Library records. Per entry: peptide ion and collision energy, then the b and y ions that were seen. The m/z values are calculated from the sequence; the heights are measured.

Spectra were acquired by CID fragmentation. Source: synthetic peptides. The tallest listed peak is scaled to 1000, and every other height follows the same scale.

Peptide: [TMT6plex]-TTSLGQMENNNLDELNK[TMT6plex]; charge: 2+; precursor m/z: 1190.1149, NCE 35
376.276 : 130 = y1+
432.266 : 80 = b2+
490.319 : 250 = y2+
519.298 : 200 = b3+
603.403 : 240 = y3+
632.382 : 220 = b4+
689.403 : 200 = b5+
716.367 : 20 = y10++
732.445 : 1000 = y4+
781.888 : 10 = y11++
817.462 : 540 = b6+
847.472 : 300 = y5+
874.428 : 30 = y13++
930.970 : 40 = y14++
948.502 : 330 = b7+
960.556 : 200 = y6+
1025.010 : 20 = y16++
1074.599 : 240 = y7+
1077.545 : 540 = b8+
1191.588 : 30 = b9+
1302.685 : 400 = y9+
1305.631 : 180 = b10+
1419.674 : 180 = b11+
1431.728 : 270 = y10+
1532.758 : 180 = b12+
1562.768 : 280 = y11+
1647.785 : 780 = b13+
1690.827 : 50 = y12+
1747.848 : 320 = y13+
1776.827 : 190 = b14+
1860.932 : 70 = y14+
1889.911 : 110 = b15+
1947.964 : 70 = y15+

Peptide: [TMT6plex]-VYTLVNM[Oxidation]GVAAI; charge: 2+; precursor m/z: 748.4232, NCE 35
274.176 : 111 = y3+
492.302 : 111 = b2+
577.301 : 111 = y6+
691.344 : 1000 = y7+
706.434 : 222 = b4+
790.413 : 111 = y8+
805.502 : 1000 = b5+
919.545 : 222 = b6+
1066.580 : 222 = b7+
1222.670 : 778 = b9+

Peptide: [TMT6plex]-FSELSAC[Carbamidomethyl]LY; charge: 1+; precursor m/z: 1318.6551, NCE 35
377.239 : 20 = b1+
464.271 : 70 = b2+
593.313 : 350 = b3+
706.397 : 350 = b4+
793.429 : 390 = b5+
864.466 : 390 = b6+
1024.497 : 1000 = b7+
1137.581 : 800 = b8+

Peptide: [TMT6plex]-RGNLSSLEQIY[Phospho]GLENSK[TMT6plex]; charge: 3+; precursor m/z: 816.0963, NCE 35
232.158 : 10 = y2++
279.172 : 20 = b3++
335.714 : 40 = b4++
353.700 : 20 = y4++
376.276 : 420 = y1+
379.230 : 40 = b5++
386.271 : 80 = b1+
422.746 : 80 = b6++
443.293 : 20 = b2+
463.308 : 170 = y2+
479.288 : 150 = b7++
543.809 : 460 = b8++
557.336 : 50 = b3+
560.268 : 70 = y7++
577.351 : 410 = y3+
607.838 : 1000 = b9++
616.810 : 70 = y8++
664.380 : 470 = b10++
670.420 : 110 = b4+
706.393 : 510 = y4+
745.360 : 20 = y10++
757.452 : 90 = b5+
785.895 : 870 = b11++
801.903 : 140 = y11++
819.477 : 10 = y5+
844.484 : 50 = b6+
845.419 : 40 = y12++
870.948 : 410 = b13++
876.499 : 530 = y6+
888.935 : 20 = y13++
935.469 : 500 = b14++
945.477 : 20 = y14++
957.568 : 90 = b7+
992.491 : 210 = b15++
1031.009 : 40 = y16++
1036.007 : 30 = b16++
1086.610 : 180 = b8+
1119.528 : 440 = y7+
1214.669 : 90 = b9+
1232.613 : 130 = y8+
1327.753 : 40 = b10+
1602.798 : 10 = y11+
1689.830 : 20 = y12+
1776.862 : 20 = y13+

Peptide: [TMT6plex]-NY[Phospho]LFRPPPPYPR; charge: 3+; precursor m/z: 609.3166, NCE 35
272.172 : 20 = y2+
315.174 : 30 = y5++
344.213 : 10 = b1+
363.700 : 40 = y6++
412.227 : 80 = y7++
490.277 : 60 = y8++
502.252 : 1000 = b5++
532.288 : 40 = y4+
550.778 : 60 = b6++
563.811 : 20 = y9++
587.243 : 80 = b2+
599.305 : 20 = b7++
620.353 : 10 = y10++
629.341 : 80 = y5+
647.831 : 20 = b8++
696.357 : 10 = b9++
700.327 : 80 = b3+
726.393 : 60 = y6+
741.868 : 10 = y11++
777.889 : 220 = b10++
823.446 : 860 = y7+
826.415 : 60 = b11++
847.395 : 120 = b4+
1003.496 : 40 = b5+

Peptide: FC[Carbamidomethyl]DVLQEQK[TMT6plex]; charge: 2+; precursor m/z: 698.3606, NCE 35
308.106 : 130 = b2+
376.276 : 590 = y1+
423.133 : 330 = b3+
437.763 : 40 = y5++
487.298 : 90 = y6++
504.334 : 700 = y2+
522.202 : 300 = b4+
544.811 : 50 = y7++
624.826 : 60 = y8++
633.377 : 980 = y3+
635.286 : 480 = b5+
761.435 : 1000 = y4+
763.344 : 400 = b6+
874.520 : 800 = y5+
892.387 : 290 = b7+
973.588 : 110 = y6+
1020.445 : 220 = b8+
1088.615 : 210 = y7+

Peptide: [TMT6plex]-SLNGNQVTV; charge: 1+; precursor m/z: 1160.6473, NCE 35
430.286 : 40 = b2+
544.329 : 90 = b3+
601.351 : 40 = b4+
715.394 : 160 = b5+
843.452 : 640 = b6+
844.452 : 50 = y8+
942.521 : 1000 = b7+
1043.568 : 530 = b8+

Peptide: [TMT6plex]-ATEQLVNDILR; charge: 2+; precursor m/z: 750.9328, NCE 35
288.203 : 30 = y2+
301.207 : 120 = b1+
401.287 : 630 = y3+
402.255 : 240 = b2+
516.314 : 40 = y4+
531.298 : 280 = b3+
600.833 : 10 = y10++
630.357 : 130 = y5+
659.356 : 330 = b4+
729.425 : 510 = y6+
772.440 : 410 = b5+
842.509 : 140 = y7+
871.509 : 290 = b6+
970.568 : 240 = y8+
985.552 : 120 = b7+
1099.611 : 190 = y9+
1100.578 : 1000 = b8+
1200.658 : 260 = y10+
1213.663 : 180 = b9+
1326.747 : 140 = b10+

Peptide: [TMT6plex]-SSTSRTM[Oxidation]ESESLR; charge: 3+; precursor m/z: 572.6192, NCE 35
375.235 : 600 = y3+
591.310 : 600 = y5+
592.314 : 200 = b4+
671.311 : 1000 = b10++
714.827 : 800 = b11++
720.352 : 200 = y6+
748.415 : 800 = b5+
771.369 : 600 = b12++

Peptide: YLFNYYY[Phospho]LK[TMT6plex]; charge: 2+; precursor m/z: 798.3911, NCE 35
277.155 : 50 = b2+
376.276 : 430 = y1+
424.223 : 50 = b3+
448.230 : 30 = y4++
489.360 : 400 = y2+
529.762 : 80 = y5++
538.266 : 130 = b4+
586.783 : 70 = y6++
660.317 : 500 = y7++
701.329 : 230 = b5+
716.859 : 150 = y8++
732.389 : 620 = y3+
864.393 : 100 = b6+
895.453 : 1000 = y4+
1058.516 : 380 = y5+
1107.422 : 150 = b7+
1172.559 : 210 = y6+
1220.506 : 210 = b8+
1319.627 : 50 = y7+